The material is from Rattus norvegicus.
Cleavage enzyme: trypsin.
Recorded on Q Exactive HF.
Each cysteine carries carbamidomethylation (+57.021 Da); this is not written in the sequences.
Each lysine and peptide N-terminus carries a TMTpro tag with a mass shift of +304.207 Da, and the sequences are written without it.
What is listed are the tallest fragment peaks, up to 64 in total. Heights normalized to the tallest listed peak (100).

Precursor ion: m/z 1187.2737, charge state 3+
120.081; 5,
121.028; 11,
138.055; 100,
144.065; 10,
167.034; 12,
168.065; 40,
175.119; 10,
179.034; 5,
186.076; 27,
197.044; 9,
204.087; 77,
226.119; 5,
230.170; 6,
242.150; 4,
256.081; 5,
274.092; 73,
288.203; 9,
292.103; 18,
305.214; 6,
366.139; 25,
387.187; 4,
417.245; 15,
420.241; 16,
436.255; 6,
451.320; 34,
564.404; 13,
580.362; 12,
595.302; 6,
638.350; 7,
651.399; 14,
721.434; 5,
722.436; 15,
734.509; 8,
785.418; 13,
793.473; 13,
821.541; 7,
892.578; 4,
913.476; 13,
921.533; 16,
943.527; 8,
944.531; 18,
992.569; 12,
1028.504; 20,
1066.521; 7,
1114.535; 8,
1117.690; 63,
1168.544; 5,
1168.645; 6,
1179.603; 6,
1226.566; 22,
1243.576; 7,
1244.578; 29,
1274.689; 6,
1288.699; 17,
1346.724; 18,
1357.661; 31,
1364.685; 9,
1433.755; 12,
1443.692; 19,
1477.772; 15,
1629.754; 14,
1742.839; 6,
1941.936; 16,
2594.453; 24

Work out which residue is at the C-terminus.
Lysine, symbol K.

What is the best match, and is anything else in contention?
MTTFQDSELSGELQAALSGPAEAGAAAAEK
Reliability: secure, 99%

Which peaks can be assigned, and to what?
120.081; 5 immonium F,
121.028; 11 ?,
138.055; 100 ?,
144.065; 10 ?,
167.034; 12 ?,
168.065; 40 ?,
175.119; 10 ?,
179.034; 5 ?,
186.076; 27 ?,
197.044; 9 ?,
204.087; 77 ?,
226.119; 5 int(GPA),
230.170; 6 ?,
242.150; 4 ?,
256.081; 5 ?,
274.092; 73 ?,
288.203; 9 ?,
292.103; 18 ?,
305.214; 6 whole tag,
366.139; 25 ?,
387.187; 4 int(ELSG),
417.245; 15 ?,
420.241; 16 ?,
436.255; 6 b1,
451.320; 34 y1,
564.404; 13 ?,
580.362; 12 y2,
595.302; 6 ?,
638.350; 7 b3,
651.399; 14 y3,
721.434; 5 ?,
722.436; 15 y4,
734.509; 8 ?,
785.418; 13 b4,
793.473; 13 y5,
821.541; 7 ?,
892.578; 4 ?,
913.476; 13 b5,
921.533; 16 y7,
943.527; 8 ?,
944.531; 18 ?,
992.569; 12 y8,
1028.504; 20 b6,
1066.521; 7 ?,
1114.535; 8 ?,
1117.690; 63 ?,
1168.544; 5 ?,
1168.645; 6 ?,
1179.603; 6 ?,
1226.566; 22 b8-H2O,
1243.576; 7 ?,
1244.578; 29 b8,
1274.689; 6 ?,
1288.699; 17 ?,
1346.724; 18 y12,
1357.661; 31 b9,
1364.685; 9 ?,
1433.755; 12 y13,
1443.692; 19 ?,
1477.772; 15 ?,
1629.754; 14 ?,
1742.839; 6 ?,
1941.936; 16 ?,
2594.453; 24 ?

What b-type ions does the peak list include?
b1, b3, b4, b5, b6, b8 and b9.

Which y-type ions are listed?
y1, y2, y3, y4, y5, y7, y8, y12 and y13.

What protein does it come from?
Caskin-1 (Caskin1, Q8VHK2), residues 651 to 680.

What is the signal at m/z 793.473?
m/z 793.473 is assigned as y5, that is, the last 5 residues (AAAEK), charge 1+.